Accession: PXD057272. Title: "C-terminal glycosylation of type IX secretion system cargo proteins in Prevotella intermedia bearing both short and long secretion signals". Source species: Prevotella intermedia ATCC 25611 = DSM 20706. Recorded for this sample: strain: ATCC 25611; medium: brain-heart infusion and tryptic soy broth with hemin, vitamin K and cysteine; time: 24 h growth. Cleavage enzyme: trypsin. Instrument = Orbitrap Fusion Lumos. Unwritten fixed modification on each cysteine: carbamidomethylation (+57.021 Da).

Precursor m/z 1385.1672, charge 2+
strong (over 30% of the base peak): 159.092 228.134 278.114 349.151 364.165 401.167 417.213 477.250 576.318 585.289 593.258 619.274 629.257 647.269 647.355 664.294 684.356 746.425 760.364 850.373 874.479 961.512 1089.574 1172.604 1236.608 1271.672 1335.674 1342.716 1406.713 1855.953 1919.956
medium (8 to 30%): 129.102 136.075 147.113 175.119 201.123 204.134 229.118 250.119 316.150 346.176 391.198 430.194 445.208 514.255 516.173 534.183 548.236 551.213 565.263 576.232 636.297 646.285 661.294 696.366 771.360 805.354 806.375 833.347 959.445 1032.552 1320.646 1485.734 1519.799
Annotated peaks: 364.165 [y3] | 1919.956 [y20] | 477.250 [y4] | 1855.953 [y20-64] | 647.355 [y6] | 961.512 [y10] | 647.269 [b6-17] | 576.318 [y5] | 850.373 [b7] | 1089.574 [y12] | 1236.608 [y13] | 664.294 [b6] | 593.258 [b5] | 1406.713 [y15] | 278.114 [int. NY] | 1172.604 [y13-64] | 874.479 [y9] | 1342.716 [y15-64] | 349.151 [int. NYA] | 159.092 [W immonium] | 585.289 [int. PSSEIA] | 1335.674 [y14] | 401.167 [int. PSSE] | 228.134 [int. LN] | 746.425 [y7] | 1271.672 [y14-64] | 430.194 [b4] | 646.285 [b6-18] | 229.118 [int. DL] | 136.075 [Y immonium] | 391.198 [int. LNY] | 833.347 [b7-17] | 316.150 [b3] | 636.297 [a6] | 1519.799 [y16] | 576.232 [b5-17] | 204.134 [y2] | 1032.552 [y11] | 147.113 [y1] | 129.102 [y1-18] | 201.123 [int. DL-28] | 250.119 [int. NY-28] | 565.263 [a5]
Peptide: SDLNYAWPSSEIAVM[Oxidation]GASGAVAVLCGK [0.99]
PTMs: oxidation on M15 | Monoisotopic mass: 2768.3150 Da | Mass error: +1.8 ppm | Explained intensity: 78% | Cleavages seen: 20 of 26 | Residues whose order the peaks leave open: S1-L3, P8-E11, G19-A20